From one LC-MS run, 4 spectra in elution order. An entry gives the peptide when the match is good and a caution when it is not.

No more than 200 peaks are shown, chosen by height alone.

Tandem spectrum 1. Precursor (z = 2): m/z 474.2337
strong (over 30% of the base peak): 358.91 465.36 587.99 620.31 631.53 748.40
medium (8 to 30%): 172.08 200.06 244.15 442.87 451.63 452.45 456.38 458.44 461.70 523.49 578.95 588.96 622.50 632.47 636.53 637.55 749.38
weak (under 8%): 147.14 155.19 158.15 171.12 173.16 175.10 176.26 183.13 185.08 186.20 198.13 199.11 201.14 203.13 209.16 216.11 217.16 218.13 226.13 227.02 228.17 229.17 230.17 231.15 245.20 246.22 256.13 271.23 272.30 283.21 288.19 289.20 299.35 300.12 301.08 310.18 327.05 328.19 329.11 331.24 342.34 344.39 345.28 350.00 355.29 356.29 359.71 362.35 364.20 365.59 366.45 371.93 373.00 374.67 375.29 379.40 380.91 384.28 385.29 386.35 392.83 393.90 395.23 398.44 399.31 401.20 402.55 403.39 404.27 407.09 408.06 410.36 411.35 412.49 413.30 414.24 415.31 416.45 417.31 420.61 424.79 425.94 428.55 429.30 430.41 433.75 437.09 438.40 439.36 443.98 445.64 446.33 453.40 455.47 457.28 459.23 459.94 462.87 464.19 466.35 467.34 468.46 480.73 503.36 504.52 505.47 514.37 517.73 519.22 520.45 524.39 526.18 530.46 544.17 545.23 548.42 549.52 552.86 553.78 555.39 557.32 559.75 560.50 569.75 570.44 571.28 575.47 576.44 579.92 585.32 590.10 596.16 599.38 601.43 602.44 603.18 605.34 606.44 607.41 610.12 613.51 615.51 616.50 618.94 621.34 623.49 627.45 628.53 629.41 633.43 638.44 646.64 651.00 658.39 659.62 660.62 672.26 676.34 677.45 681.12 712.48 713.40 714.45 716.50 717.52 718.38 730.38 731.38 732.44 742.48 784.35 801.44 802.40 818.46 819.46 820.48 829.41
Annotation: 172.08 [a2] | 200.06 [b2] | 328.19 [b3] | 374.67 [y6(2+)] | 404.27 [y3] | 429.30 [b4] | 430.41 [b4+i] | 465.36 [prec-H2O(2+)] | 519.22 [y4] | 544.17 [b5] | 545.23 [b5+i] | 620.31 [y5] | 621.34 [y5+i] | 748.40 [y6] | 749.38 [y6+i] | 819.46 [y7] | 820.48 [y7+i]
Leading candidate: (+57.02)-AAQTDWAK
Match confidence: more likely than not, 80%
Precursor neutral mass: 946.453 Da

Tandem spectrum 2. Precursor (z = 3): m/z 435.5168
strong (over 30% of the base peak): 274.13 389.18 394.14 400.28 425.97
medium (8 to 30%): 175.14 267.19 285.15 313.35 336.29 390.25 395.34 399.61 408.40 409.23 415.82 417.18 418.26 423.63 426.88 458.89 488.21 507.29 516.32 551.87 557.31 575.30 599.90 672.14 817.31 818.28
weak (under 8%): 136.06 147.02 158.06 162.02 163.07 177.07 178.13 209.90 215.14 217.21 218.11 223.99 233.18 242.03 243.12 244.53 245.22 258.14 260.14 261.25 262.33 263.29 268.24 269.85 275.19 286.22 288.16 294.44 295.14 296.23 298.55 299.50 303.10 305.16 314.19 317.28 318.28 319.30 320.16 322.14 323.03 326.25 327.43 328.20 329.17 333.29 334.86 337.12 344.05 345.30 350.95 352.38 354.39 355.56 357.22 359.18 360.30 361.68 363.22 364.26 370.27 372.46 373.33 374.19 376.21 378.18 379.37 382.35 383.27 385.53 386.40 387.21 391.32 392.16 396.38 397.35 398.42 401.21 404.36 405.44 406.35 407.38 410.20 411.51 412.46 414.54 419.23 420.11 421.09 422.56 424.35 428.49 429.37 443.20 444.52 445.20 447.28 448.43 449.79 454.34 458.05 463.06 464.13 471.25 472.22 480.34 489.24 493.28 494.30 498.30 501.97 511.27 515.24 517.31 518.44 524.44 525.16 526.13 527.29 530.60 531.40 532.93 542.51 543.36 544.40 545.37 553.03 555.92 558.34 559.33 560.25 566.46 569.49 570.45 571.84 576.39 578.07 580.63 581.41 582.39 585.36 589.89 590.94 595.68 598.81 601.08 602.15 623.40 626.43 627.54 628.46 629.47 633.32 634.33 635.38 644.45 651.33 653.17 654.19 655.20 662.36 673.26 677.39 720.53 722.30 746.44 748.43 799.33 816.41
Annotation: none made
Leading candidate: not identified
Precursor neutral mass: 1303.529 Da

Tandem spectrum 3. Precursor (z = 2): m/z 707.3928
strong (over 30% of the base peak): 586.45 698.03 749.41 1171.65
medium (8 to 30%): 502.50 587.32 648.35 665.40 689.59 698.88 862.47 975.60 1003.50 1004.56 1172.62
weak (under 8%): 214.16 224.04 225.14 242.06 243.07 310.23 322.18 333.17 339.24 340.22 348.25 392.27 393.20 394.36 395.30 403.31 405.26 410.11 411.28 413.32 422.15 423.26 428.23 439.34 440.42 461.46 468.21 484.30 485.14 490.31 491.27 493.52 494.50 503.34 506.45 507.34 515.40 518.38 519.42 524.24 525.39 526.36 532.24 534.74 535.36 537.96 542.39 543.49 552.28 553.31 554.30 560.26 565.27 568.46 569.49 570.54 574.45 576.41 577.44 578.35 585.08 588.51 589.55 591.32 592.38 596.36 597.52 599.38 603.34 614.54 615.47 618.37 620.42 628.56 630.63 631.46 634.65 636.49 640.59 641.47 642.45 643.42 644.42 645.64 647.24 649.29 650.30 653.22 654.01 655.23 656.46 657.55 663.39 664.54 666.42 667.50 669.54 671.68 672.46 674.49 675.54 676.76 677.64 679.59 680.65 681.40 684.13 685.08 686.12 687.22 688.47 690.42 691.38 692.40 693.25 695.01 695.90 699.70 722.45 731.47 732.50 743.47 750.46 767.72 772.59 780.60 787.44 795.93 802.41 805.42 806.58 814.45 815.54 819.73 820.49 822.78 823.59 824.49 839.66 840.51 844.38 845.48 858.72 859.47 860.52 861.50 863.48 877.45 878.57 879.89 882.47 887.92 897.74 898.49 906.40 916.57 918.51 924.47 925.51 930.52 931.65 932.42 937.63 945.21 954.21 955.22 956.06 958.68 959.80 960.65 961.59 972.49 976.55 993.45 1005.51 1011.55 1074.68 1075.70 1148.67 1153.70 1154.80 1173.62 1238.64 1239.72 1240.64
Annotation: 243.07 [b2] | 322.18 [b3-H2O] | 490.31 [y4] | 491.27 [y4+i] | 535.36 [b5-NH3] | 552.28 [b5] | 586.45 [y11(2+)] | 591.32 [y5] | 592.38 [y5+i] | 648.35 [b6-NH3] | 649.29 [b6-NH3+i] | 665.40 [b6] | 666.42 [b6+i] | 692.40 [y6] | 693.25 [y6+i] | 698.03 [prec-H2O(2+)] | 731.47 [y7-H2O] | 732.50 [y7-H2O+i] | 749.41 [y7] | 750.46 [y7+i] | 805.42 [b8-H2O] | 823.59 [b8] | 862.47 [y8] | 863.48 [y8+i] | 975.60 [y9] | 976.55 [y9+i] | 1153.70 [y11-H2O] | 1154.80 [y11-H2O+i] | 1171.65 [y11] | 1172.62 [y11+i]
Leading candidate: (+57.02)-GQPVLIGTTSVER
Match confidence: more likely than not, 65%
Precursor neutral mass: 1412.771 Da

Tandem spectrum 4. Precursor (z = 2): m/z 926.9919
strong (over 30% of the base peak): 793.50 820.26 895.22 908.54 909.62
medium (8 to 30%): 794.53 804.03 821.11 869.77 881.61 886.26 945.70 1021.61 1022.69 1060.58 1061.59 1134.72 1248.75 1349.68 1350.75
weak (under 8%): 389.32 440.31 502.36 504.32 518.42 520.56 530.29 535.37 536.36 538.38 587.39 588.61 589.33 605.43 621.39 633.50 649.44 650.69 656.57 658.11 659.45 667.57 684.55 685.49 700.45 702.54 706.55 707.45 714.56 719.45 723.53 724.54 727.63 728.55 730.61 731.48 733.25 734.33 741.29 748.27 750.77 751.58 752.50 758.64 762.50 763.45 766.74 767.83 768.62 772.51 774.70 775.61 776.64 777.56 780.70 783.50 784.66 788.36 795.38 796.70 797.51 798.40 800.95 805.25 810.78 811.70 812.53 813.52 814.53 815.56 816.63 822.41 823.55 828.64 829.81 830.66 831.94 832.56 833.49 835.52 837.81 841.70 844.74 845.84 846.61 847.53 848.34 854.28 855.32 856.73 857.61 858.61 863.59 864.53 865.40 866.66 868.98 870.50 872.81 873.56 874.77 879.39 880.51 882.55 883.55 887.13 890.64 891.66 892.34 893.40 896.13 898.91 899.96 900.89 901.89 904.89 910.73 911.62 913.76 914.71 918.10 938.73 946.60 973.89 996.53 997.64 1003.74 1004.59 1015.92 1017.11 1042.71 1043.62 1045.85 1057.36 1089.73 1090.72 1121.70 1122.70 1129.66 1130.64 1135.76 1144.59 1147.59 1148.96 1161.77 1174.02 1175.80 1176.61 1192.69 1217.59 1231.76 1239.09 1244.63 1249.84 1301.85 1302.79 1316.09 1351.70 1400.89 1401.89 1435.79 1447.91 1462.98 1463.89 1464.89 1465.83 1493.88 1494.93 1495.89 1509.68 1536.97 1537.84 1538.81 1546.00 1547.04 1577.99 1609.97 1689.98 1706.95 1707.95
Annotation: 389.32 [y3] | 502.36 [y4] | 504.32 [b4] | 587.39 [b5-H2O] | 605.43 [b5] | 706.55 [y6] | 707.45 [y6+i] | 719.45 [b6] | 793.50 [y7] | 794.53 [y7+i] | 814.53 [b7-H2O] | 832.56 [b7] | 833.49 [b7+i] | 869.77 [y15(2+)] | 908.54 [y8] | 909.62 [y8+i] | 945.70 [b8] | 946.60 [b8+i] | 1021.61 [y9] | 1022.69 [y9+i] | 1043.62 [b9-NH3] | 1060.58 [b9] | 1061.59 [b9+i] | 1129.66 [b10-H2O] | 1130.64 [b10-NH3] | 1134.72 [y10] | 1135.76 [y10+i] | 1147.59 [b10] | 1231.76 [y11-NH3] | 1248.75 [y11] | 1249.84 [y11+i] | 1349.68 [y12] | 1350.75 [y12+i] | 1464.89 [b13] | 1465.83 [b13+i] | 1577.99 [b14]
Leading candidate: DKM(+15.99)LTNLIN(+0.98)SGFILEK
Match confidence: almost certain, 99%
Elemental formula: C82H137N19O27S | Theoretical neutral mass: 1851.9652 Da | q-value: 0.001 | Precursor neutral mass: 1851.969 Da

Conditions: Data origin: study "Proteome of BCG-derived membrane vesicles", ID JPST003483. The sample was obtained from Mycobacterium tuberculosis variant bovis BCG. The proteomes of membrane vesicles (extracellular vesicles) from Mycobacterium bovis BCG were compared between two culture conditions: static culture in Sauton's medium, used for vaccine production, and planktonic culture in Mueller-Hinton II broth. Two samples came from each condition. Sample conditions: strain: BCG; material: membrane vesicles; extract: SDS-PAGE in-gel tryptic digest. Digestion was done with trypsin. Measurements were performed with LTQ Orbitrap Velos Pro as the instrument. Expect fragment mass errors of up to 0.5 m/z.